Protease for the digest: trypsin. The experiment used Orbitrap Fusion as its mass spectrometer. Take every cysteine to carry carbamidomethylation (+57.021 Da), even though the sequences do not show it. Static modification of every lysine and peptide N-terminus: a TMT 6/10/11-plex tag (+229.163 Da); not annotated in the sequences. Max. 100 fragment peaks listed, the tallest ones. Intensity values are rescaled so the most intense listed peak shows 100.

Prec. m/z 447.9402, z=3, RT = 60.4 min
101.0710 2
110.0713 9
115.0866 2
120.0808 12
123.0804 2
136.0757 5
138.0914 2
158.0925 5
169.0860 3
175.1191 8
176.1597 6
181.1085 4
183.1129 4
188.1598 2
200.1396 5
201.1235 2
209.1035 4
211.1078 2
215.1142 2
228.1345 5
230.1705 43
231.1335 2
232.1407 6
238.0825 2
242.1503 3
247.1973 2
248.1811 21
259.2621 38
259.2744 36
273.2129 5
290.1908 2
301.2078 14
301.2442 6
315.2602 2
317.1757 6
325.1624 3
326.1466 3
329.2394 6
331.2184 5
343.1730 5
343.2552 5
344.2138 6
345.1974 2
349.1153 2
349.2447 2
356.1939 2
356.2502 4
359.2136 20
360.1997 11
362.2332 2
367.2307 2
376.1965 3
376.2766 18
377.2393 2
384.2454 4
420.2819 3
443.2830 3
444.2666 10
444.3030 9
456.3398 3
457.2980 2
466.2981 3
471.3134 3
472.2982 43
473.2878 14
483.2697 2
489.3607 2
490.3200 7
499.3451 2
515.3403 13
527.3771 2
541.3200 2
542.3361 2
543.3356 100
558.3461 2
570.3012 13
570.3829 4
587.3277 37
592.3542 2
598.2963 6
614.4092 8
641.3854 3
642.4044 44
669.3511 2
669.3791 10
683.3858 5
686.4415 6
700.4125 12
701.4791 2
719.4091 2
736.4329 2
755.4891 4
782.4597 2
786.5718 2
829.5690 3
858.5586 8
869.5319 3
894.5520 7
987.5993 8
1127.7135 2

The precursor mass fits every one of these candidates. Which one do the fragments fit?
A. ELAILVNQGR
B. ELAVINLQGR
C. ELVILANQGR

(B)

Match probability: 99%
Labelled peaks:
- immonium Q, 101.0710
- y1-NH3, 158.0925
- y1, 175.1191
- internal-IN-CO, 200.1396
- y2-NH3, 215.1142
- internal-IN, 228.1345
- whole tag, 230.1705
- y2, 232.1407
- internal-LQ, 242.1503
- a1, 331.2184
- y3-NH3, 343.1730
- internal-NLQ, 356.1939
- b1, 359.2136
- y3, 360.1997
- a2, 444.3030
- b2, 472.2982
- y4, 473.2878
- a3, 515.3403
- b3, 543.3356
- y5-NH3, 570.3012
- y5, 587.3277
- a4, 614.4092
- b4, 642.4044
- y6-NH3, 683.3858
- y6, 700.4125
- b5, 755.4891
- y7-NH3, 782.4597
- b6, 869.5319